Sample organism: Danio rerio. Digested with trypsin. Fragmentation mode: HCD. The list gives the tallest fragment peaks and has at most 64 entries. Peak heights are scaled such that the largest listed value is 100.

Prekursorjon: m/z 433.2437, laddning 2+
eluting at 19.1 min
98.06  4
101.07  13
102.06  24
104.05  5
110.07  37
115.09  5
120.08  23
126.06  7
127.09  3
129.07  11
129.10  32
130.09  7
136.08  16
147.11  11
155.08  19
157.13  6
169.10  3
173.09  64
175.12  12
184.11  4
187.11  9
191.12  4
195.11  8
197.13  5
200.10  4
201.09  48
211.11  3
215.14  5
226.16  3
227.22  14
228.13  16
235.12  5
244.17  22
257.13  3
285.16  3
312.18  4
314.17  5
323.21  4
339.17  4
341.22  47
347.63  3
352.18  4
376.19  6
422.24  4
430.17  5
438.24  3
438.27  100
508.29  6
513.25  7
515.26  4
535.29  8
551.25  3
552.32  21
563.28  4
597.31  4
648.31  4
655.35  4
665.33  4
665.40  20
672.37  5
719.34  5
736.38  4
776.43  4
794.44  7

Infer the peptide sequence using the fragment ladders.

A neutral mass of 864.473 Da follows from the precursor at m/z 433.2437 with charge 2+.

Series: y; read from: C-terminus; start: water plus a proton (19.018):
y1 147.11: +128.09 = K
y2 244.17: +97.06 = P
y3 341.22: +97.05 = P
y4 438.27: +97.05 = P
y5 552.32: +114.05 = N
y6 665.40: +113.08 = L/I
y7 794.44: +129.04 = E
From the final y ion to the full peptide (MH+): 71.04 = A

b series, read from the N-terminus, beginning at a proton (1.007):
b2 201.09: +200.08 = a mass that would fit A + E
b3 314.17: +113.08 = L/I

Matched to AEINPPPK, 864.471 Da calc. Caveat: nothing in these steps tells L from I.

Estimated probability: 0.99
Identified fragments: 147.11 y1, 244.17 y2, 341.22 y3, 438.27 y4, 552.32 y5, 665.40 y6, 794.44 y7, 201.09 b2, 314.17 b3, 129.10 y1-H2O, 130.09 y1-NH3, 226.16 y2-H2O, 323.21 y3-H2O, 535.29 y5-NH3, 776.43 y7-H2O, 173.09 a2, 195.11 PP internal, 228.13 IN internal, 422.24 INPP internal, 102.06 immonium E